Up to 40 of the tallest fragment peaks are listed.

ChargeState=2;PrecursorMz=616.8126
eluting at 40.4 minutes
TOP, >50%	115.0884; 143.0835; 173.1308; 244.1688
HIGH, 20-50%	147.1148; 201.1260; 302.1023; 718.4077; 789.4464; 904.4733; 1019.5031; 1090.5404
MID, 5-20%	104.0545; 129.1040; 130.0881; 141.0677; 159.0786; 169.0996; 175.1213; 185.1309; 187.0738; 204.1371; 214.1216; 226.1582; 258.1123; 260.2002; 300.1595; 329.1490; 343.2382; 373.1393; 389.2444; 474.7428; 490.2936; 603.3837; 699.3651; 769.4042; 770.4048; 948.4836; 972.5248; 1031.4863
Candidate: AAADDADLTELK (prob. 99%)
Theoretical neutral mass: 1231.5932 Da
Backbone bonds with an ion: 10 of 11
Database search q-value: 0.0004
From protein: Chaperone protein DnaK (dnaK, A0A9Q3XUY8)
Residues: 550-561
Organism: Leuconostoc gasicomitatum
Measured neutral mass: 1231.611 Da
Explained peaks:
* 115.0884 = a2+
* 129.1040 = y1-H2O+
* 130.0881 = y1-NH3+
* 143.0835 = b2+
* 147.1148 = y1+
* 159.0786 = int. AD-CO
* 187.0738 = int. AD
* 214.1216 = b3+
* 258.1123 = int. AAD
* 260.2002 = y2+
* 300.1595 = int. ADL
* 302.1023 = int. ADD
* 329.1490 = b4+
* 373.1393 = int. AADD
* 389.2444 = y3+
* 490.2936 = y4+
* 603.3837 = y5+
* 718.4077 = y6+
* 789.4464 = y7+
* 904.4733 = y8+
* 1019.5031 = y9+
* 1090.5404 = y10+

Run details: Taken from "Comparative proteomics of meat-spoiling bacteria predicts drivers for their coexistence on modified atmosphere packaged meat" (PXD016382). Recorded for this sample: material: bacterial cells; medium: meat simulation medium; time: exponential growth phase. Proteins were digested with trypsin. Run on Q Exactive HF-X, fragmented with HCD.